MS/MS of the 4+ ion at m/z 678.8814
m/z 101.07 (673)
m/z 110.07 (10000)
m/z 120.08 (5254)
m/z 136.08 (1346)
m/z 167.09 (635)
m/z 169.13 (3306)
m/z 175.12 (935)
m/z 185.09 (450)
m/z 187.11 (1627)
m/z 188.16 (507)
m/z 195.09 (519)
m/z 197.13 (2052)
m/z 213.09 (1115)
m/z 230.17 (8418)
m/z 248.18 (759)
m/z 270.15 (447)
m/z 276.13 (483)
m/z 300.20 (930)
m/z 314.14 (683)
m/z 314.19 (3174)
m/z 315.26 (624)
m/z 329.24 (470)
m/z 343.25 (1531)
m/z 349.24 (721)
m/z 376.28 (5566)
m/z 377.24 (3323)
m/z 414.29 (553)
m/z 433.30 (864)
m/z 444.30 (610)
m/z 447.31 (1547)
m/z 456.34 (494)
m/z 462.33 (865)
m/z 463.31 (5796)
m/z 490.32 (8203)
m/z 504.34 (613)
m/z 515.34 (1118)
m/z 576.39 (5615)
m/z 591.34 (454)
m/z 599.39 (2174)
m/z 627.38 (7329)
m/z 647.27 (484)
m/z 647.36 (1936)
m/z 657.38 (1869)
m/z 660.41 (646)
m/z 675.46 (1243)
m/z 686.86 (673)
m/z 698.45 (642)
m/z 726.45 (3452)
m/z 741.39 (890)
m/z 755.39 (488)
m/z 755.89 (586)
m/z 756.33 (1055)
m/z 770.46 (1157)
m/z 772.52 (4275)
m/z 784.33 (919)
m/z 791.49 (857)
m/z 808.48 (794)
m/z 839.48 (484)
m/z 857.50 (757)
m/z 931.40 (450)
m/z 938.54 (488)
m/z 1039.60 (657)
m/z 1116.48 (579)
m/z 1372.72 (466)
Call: [TMT6plex]-FLHVPDTFEGHFQGVPVISK[TMT6plex]
Confidence: 0.99
Competing matches: none close
Modified residues: a TMT 6/10/11-plex tag on the N-terminus and a TMT 6/10/11-plex tag on K20
Mass error: +4.6 ppm
Bonds covered: 11 of 19
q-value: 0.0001
Protein: Inter-alpha-trypsin inhibitor heavy chain H2 (Itih2, Q61703)
Organism: Mus musculus
Observed mass: 2711.496 Da
Interpreted peaks: 101.07: Imm-Q, 110.07: Imm-H, 120.08: Imm-F, 167.09: int. GH-CO, 169.13: int. VP-CO, 185.09: int. PD-CO, 195.09: int. GH, 197.13: int. VP, 213.09: int. PD, 230.17: tag ion, 276.13: int. FQ, 314.14: int. PDT, 314.19: b3++, 349.24: a1, 376.28: y1, 377.24: b1, 462.33: a2, 463.31: y2, 490.32: b2, 576.39: y3, 599.39: a3, 627.38: b3, 647.27: int. PDTFEG, 675.46: y4, 686.86: b10++, 698.45: a4, 726.45: b4, 755.39: b11++, 755.89: b11++ 13C, 772.52: y5, 1372.72: b10

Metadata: Sample from Mus musculus. Proteins were subjected to digestion with trypsin. Mass spectrometer used: Q Exactive HF.